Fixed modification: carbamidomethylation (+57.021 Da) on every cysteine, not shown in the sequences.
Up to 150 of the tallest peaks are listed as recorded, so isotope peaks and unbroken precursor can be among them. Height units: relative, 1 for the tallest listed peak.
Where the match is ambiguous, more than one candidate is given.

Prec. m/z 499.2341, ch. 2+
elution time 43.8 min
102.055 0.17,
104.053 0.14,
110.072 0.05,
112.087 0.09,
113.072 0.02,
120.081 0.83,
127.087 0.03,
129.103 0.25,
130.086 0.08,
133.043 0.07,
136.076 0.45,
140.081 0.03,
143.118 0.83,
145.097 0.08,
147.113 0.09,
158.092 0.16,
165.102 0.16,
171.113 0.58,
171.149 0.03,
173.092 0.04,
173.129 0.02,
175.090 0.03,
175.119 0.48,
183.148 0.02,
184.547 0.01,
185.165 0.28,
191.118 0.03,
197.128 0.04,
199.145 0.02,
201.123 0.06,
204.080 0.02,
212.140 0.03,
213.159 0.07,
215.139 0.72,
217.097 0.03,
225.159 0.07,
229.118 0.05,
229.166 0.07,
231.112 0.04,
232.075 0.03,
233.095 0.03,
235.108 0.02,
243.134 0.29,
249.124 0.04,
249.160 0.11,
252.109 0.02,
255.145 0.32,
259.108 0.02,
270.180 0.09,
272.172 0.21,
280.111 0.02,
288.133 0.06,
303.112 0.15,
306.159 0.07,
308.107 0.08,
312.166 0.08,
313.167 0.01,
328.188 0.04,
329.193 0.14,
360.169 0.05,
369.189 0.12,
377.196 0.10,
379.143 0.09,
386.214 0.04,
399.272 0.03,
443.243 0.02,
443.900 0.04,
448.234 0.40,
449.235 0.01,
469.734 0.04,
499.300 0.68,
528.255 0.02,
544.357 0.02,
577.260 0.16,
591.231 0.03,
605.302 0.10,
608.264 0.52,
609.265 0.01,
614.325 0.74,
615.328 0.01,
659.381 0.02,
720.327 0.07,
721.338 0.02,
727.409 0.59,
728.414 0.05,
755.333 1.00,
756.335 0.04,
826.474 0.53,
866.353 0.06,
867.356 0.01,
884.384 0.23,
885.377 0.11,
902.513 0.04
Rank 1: LEFCAAMR, near certain
Modifications: only the fixed ones | Chemical formula: C42H68N12O12S2 | Error: +1.5 ppm | Cleavages seen: 7 of 7
Fragment matches: 102.055: imm(E), 104.053: imm(M), 112.087: imm(R-NH3), 120.081: imm(F), 133.043: imm(C(cam)), 158.092: y1-NH3, 175.119: y1, 215.139: a2, 243.134: b2, 303.112: int. CAA, 306.159: y2, 360.169: y3-NH3, 377.196: y3, 379.143: int. FCA, 448.234: y4, 449.235: y4 13C, 608.264: y5, 609.265: y5 13C, 755.333: y6, 756.335: y6 13C, 884.384: y7
Likely co-fragmented peptide: AVVIDINPR/2 at m/z 498.80, with 171.113: b2, 270.180: b3, 272.172: y2, 386.214: y3, 499.300: y4, 614.325: y5, 727.409: y6, 826.474: y7

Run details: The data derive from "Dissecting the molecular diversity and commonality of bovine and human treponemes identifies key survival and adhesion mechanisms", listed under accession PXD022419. The sample: material: cell pellet. The proteins were cleaved with trypsin. MS instrument: Q Exactive.